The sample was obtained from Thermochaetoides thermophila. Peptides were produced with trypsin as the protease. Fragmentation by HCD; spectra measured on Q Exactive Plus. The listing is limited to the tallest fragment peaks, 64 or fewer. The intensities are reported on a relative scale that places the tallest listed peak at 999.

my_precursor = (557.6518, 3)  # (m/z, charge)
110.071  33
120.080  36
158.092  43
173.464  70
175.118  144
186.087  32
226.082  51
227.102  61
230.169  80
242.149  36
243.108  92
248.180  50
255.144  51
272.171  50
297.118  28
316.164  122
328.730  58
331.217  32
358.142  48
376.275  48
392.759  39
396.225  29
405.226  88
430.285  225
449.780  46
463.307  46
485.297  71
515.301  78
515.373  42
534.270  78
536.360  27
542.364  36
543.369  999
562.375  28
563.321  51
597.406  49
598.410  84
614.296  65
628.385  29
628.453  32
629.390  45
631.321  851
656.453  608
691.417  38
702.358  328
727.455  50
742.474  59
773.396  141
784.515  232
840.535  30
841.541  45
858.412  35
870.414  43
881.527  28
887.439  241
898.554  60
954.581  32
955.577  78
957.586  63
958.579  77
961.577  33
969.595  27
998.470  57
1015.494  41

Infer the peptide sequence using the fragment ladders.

The uncharged mass of the precursor at m/z 557.6518 (3+) is 1669.934 Da.

y ladder from the C-terminus, baseline water + proton = 19.018:
y1 175.118: +156.100 = R
y3 405.226: +230.108 = a gap that may be E + T, or M + V (this step gives no order)
y4 534.270: +129.044 = E
y5 631.321: +97.051 = P
y6 702.358: +71.037 = A
y7 773.396: +71.038 = A
y8 887.439: +114.043 = N
y9 1015.494: +128.055 = Q
From the last y ion to the intact peptide (MH+): 655.45 = a gap, not read here

b series, reading in from the N-terminus, initial value a proton (1.007):
b1 331.217: +330.210 = T with the terminal +229.16
b2 430.285: +99.068 = V
b3 543.369: +113.084 = L/I
b4 656.453: +113.084 = L/I
b5 784.515: +128.062 = Q
b6 898.554: +114.039 = N
b7 969.595: +71.041 = A

Together the steps give [+229.1629]-TVLLQNAAPE(230.108 Da)R, with each open stretch written as its mass. L = Leu or Ile.

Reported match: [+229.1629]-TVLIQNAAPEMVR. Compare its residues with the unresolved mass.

- MV: calculated 230.109, observed 230.108
The whole peptide comes to 1669.939 Da, against 1669.934 measured.

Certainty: 0.99
Explained peaks: 175.12 (y1), 405.23 (y3), 534.27 (y4), 631.32 (y5), 316.16 (y5^2), 702.36 (y6), 773.40 (y7), 887.44 (y8), 1015.49 (y9), 331.22 (b1), 430.29 (b2), 543.37 (b3), 656.45 (b4), 784.52 (b5), 898.55 (b6), 969.60 (b7), 158.09 (y1-17), 614.30 (y5-17), 870.41 (y8-17), 998.47 (y9-17), 881.53 (b6-17), 515.37 (a3), 628.45 (a4), 186.09 (internal-NA), 227.10 (internal-PE), 242.15 (internal-IQ), 243.11 (internal-QN), 358.14 (internal-PEM), 230.17 (intact tag)
Further peaks fit a co-eluting peptide: [+229.1629]-VADIIVPR [z=2] - 272.17 (y2), 515.30 (b3), 597.41 (y5), 628.39 (b4), 840.54 (b6)